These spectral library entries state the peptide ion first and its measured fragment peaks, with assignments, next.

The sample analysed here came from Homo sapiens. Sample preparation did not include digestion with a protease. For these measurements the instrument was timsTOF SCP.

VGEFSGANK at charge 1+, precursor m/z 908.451
(258.145, 204) "a3"|(286.142, 218) "b3"
(314.090, 157)|(330.144, 328) "int(SGAN)"
(331.126, 171)|(332.196, 333) "y3"
(372.187, 258) "y4-NH3"|(388.222, 239)
(389.211, 576) "y4"|(390.228, 248)
(408.154, 182)|(417.219, 155)
(421.168, 168) "int(GEFS)"|(431.236, 162)
(433.213, 347) "b4"|(440.223, 178)
(442.169, 168)|(444.152, 293)
(476.249, 720) "y5"|(492.238, 385)
(495.237, 296)|(496.329, 199)
(502.310, 192)|(503.214, 155)
(510.214, 191)|(511.287, 161)
(520.248, 153) "b5"|(531.221, 246)
(535.226, 202)|(551.122, 207)
(555.185, 477)|(565.306, 203)
(594.270, 193)|(605.305, 293) "y6-H2O"
(623.315, 584) "y6"|(642.280, 157)
(648.302, 964) "b7"|(649.322, 211)
(650.308, 337)|(669.395, 157)
(678.317, 158)|(717.310, 159)
(736.331, 161)|(745.323, 187) "b8-NH3"
(752.361, 506) "y7"|(757.329, 166)
(762.329, 263) "b8"|(762.453, 290)
(770.370, 183)|(776.887, 258)
(781.368, 256)|(792.360, 228) "y8-NH3"
(810.373, 184)|(812.327, 191)
(819.361, 331)|(857.404, 433)
(872.436, 184)|(873.418, 272)
(890.463, 393) "parent-H2O"|(891.446, 999) "parent-NH3"
(892.430, 207)|(910.277, 157)
(910.554, 324)|(911.922, 164)
Reliability: 99%

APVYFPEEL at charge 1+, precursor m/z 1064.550
(238.147, 13)|(243.139, 27) "y2-H2O"
(250.157, 23)|(268.168, 73) "b3"
(311.142, 28) "int(YF)"|(333.197, 28)
(356.149, 138) "int(PEE)"|(360.192, 147) "int(PVY)"
(371.215, 34)|(372.179, 18) "y3-H2O"
(374.175, 43) "int(FPE)"|(382.174, 14)
(383.187, 22)|(387.238, 26)
(403.237, 176) "a4"|(415.235, 78)
(427.181, 34)|(431.230, 423) "b4"
(436.224, 21)|(438.206, 29)
(442.240, 25)|(443.178, 13)
(469.228, 105) "y4-H2O"|(475.221, 44)
(479.260, 100)|(481.245, 45)
(485.206, 17)|(487.242, 999) "y4"
(491.246, 19)|(503.222, 37) "int(FPEE)"
(505.282, 19)|(507.260, 269) "int(PVYF)"
(533.276, 58)|(550.304, 608) "a5"
(558.280, 22)|(560.289, 30) "b5-H2O"
(578.299, 933) "b5"|(587.301, 82)
(595.314, 28)|(617.306, 26)
(623.305, 18)|(634.309, 574) "y5"
(638.290, 30)|(642.309, 15)
(647.348, 25)|(666.282, 27)
(671.349, 14)|(675.348, 92) "b6"
(725.311, 14)|(725.433, 15)
(737.316, 13)|(766.293, 15)
(766.421, 14)|(786.374, 16)
(797.376, 125) "y6"|(804.402, 54) "b7"
(905.445, 28) "a8"|(915.430, 27) "b8-H2O"
(933.440, 168) "b8"|(935.434, 14)
(944.507, 16)|(994.504, 20)
(1046.521, 41) "parent-H2O"|(1048.596, 23)
Reliability: 99%

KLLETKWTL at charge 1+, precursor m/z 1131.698
(230.151, 55)|(298.156, 53)
(327.165, 59)|(337.260, 94)
(357.268, 49)|(399.217, 63)
(401.206, 70)|(417.237, 47)
(438.304, 97)|(445.299, 63)
(456.324, 60) "a4"|(458.274, 48)
(460.236, 43)|(467.306, 103)
(472.281, 87) "int(LETK)"|(484.317, 224) "b4"
(501.282, 78)|(517.279, 47) "int(TKWT)"
(527.260, 68)|(528.177, 42)
(545.273, 61) "int(ETKW)"|(547.325, 161) "y4"
(557.370, 93) "a5"|(567.357, 139) "b5-H2O"
(568.356, 364)|(585.365, 79) "b5"
(586.364, 417)|(603.385, 75)
(627.301, 69)|(631.361, 59) "y5-NH3"
(641.352, 54)|(642.457, 45)
(643.400, 44)|(647.312, 47)
(648.371, 205) "y5"|(658.360, 124)
(677.424, 45)|(696.448, 114) "b6-NH3"
(713.459, 999) "b6"|(753.465, 99)
(765.457, 74)|(771.469, 105)
(773.450, 45)|(777.412, 112) "y6"
(838.496, 57)|(855.528, 244)
(866.552, 70)|(872.550, 454)
(881.313, 49)|(881.532, 104) "b7-H2O"
(882.532, 354) "b7-NH3"|(892.507, 97)
(898.504, 45)|(899.536, 125) "b7"
(900.544, 851)|(902.540, 70)
(986.330, 46)|(1000.594, 103) "b8"
(1001.594, 547)|(1004.609, 55)
(1078.655, 56)|(1089.648, 44)
(1096.651, 40)|(1114.675, 103) "parent-NH3"
Reliability: 99%